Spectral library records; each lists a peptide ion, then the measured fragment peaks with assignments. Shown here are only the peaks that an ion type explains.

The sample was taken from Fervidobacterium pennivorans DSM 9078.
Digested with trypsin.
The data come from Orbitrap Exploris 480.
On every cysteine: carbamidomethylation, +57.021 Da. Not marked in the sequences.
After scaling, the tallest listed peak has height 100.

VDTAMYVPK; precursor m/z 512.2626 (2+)
{129.10, 100} y1-H2O+
{130.09, 19} y1-NH3+
{136.08, 27} imm Y
{147.11, 31} y1+
{187.11, 26} a2+
{215.10, 26} b2+
{226.16, 7} y2-H2O+
{244.17, 58} y2+
{270.11, 5} int DTA-H2O
{288.12, 4} int DTA
{304.13, 6} int TAM
{343.23, 6} y3+
{467.20, 6} int TAMY
{506.30, 5} y4+
{637.34, 7} y5+
{663.28, 5} b6-H2O+
{708.38, 7} y6+
{809.42, 10} y7+
{924.45, 10} y8+
Certainty: confident

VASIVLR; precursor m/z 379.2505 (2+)
{143.12, 63} a2+
{158.09, 7} y1-NH3+
{171.11, 38} b2+
{175.12, 39} y1+
{240.13, 6} b3-H2O+
{258.15, 6} b3+
{271.18, 12} y2-NH3+
{288.20, 8} y2+
{300.19, 6} int SIV
{370.24, 4} precursor-H2O++
{371.23, 6} b4+
{387.27, 25} y3+
{500.35, 12} y4+
{587.39, 100} y5+
{640.41, 11} y6-H2O+
{658.42, 59} y6+
Certainty: confident

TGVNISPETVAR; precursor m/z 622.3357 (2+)
{131.08, 2} a2+
{159.08, 19} b2+
{173.13, 3} int IS-CO
{175.12, 10} y1+
{186.12, 3} int VN-CO
{200.14, 11} int NI-CO
{201.12, 2} int IS
{214.12, 11} int VN
{228.13, 9} int NI
{240.13, 2} b3-H2O+
{258.14, 10} b3+
{271.14, 4} int GVN
{336.68, 3} y6++
{354.18, 2} b4-H2O+
{355.16, 4} b4-NH3+
{372.19, 17} b4+
{446.27, 6} y4+
{457.28, 5} a5+
{468.24, 4} b5-NH3+
{485.27, 9} b5+
{572.31, 3} b6+
{613.82, 4} precursor-NH3++
{672.37, 55} y6+
{759.40, 100} y7+
{872.49, 26} y8+
{969.50, 7} y9-NH3+
{986.53, 46} y9+
Certainty: confident